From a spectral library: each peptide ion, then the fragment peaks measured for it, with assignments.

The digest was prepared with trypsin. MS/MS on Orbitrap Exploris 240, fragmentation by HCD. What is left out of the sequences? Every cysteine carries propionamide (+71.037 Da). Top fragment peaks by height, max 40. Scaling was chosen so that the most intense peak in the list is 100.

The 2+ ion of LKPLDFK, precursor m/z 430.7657
120.0807:1 "imm. F"
129.1020:100 "y1-H2O"
130.0872:2 "y1-NH3"
147.1128:5 "y1"
183.1492:3 "int. PL-CO"
197.1642:2
211.1436:2 "int. PL"
225.1596:2 "b2-NH3"
242.1861:6 "b2"
276.1717:1 "y2-H2O"
294.1807:17 "y2"
310.1754:3 "y5++"
326.1704:15 "int. PLD"
409.2075:7 "y3"
445.2431:5
473.2386:5 "int. PLDF"
491.2476:1
522.2917:3 "y4"
601.3361:2 "y5-H2O"
619.3434:45 "y5"
747.4318:1 "y6"
How sure: 99%